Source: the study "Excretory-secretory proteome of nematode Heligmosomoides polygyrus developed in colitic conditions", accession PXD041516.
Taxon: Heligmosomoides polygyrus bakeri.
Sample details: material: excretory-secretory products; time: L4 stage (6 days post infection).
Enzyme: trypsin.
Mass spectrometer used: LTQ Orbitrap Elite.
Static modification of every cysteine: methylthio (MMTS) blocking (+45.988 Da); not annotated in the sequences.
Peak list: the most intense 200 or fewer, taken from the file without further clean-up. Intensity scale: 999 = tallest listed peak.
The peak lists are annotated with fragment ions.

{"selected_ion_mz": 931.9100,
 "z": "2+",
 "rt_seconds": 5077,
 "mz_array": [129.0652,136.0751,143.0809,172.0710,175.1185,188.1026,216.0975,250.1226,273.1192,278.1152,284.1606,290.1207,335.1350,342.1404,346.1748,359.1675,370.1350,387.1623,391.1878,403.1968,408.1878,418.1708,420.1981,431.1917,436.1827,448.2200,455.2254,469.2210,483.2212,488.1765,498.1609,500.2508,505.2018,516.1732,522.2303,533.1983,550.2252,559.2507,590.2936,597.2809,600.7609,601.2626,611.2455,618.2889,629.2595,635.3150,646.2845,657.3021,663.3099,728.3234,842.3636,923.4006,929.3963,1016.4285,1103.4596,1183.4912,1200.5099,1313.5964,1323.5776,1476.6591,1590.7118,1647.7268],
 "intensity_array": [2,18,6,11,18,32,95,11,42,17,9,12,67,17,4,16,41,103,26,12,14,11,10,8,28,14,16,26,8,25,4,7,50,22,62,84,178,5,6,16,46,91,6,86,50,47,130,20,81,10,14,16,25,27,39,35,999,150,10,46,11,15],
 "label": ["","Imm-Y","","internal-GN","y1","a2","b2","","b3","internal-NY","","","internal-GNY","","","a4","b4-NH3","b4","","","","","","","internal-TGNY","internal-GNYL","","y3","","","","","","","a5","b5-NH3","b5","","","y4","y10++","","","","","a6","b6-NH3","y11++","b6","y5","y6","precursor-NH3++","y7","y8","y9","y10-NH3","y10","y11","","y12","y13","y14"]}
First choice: NTGNYLPSSSNMQYMR, very strong, 99%
Modified residues: none; Theoretical neutral mass: 1861.8087 Da; Precursor error: -1.8 ppm; Explained intensity: 83%; Backbone bonds with an ion: 13 of 15; Measured neutral mass: 1861.805 Da